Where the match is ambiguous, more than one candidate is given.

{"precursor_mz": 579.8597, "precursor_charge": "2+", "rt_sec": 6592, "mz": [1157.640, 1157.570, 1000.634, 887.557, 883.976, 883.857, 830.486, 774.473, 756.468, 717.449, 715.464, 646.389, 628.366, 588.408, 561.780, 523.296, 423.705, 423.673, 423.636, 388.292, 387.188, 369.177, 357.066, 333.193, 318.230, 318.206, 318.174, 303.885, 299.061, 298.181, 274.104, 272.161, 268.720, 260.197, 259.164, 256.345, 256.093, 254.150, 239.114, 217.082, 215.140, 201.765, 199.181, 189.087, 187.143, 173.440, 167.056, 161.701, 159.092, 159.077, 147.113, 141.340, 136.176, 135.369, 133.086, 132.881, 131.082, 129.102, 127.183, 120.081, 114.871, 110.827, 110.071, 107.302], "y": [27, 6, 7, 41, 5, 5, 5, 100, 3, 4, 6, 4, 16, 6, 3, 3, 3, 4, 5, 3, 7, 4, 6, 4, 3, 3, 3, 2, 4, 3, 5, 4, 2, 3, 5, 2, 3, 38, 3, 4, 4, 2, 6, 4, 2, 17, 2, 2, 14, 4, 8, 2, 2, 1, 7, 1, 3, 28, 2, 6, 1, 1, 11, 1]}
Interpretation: GTLLGESLKLK
Confidence: almost certain
Formula: C52H95N13O16; Theoretical neutral mass: 1157.7020 Da; Mass error: +2.5 ppm; Intensity explained: 56%; Bond coverage: 8 of 10; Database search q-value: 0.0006; Protein: TIP41-like protein (TIPRL, O75663); Position in protein: 118-128; Species: Homo sapiens; Precursor neutral mass: 1157.705 Da; Order not shown by the fragments: G1-T2, S7-L8
Matched peaks:
- 129.102: y1-18
- 131.082: a2
- 147.113: y1
- 159.077: b2
- 187.143: internal TL-28
- 189.087: internal ES-28
- 215.140: internal TL
- 217.082: internal ES
- 254.150: b3-18
- 256.093: internal GES-18
- 260.197: y2
- 272.161: b3
- 274.104: internal GES
- 387.188: internal LGES
- 388.292: y3
- 588.408: y5
- 717.449: y6
- 756.468: y7-18
- 774.473: y7
- 887.557: y8
- 1000.634: y9

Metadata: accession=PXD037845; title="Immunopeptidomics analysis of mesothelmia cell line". The sample was prepared from Homo sapiens. The analysis was done without digesting the sample with a protease. Instrument for these spectra: Orbitrap Fusion.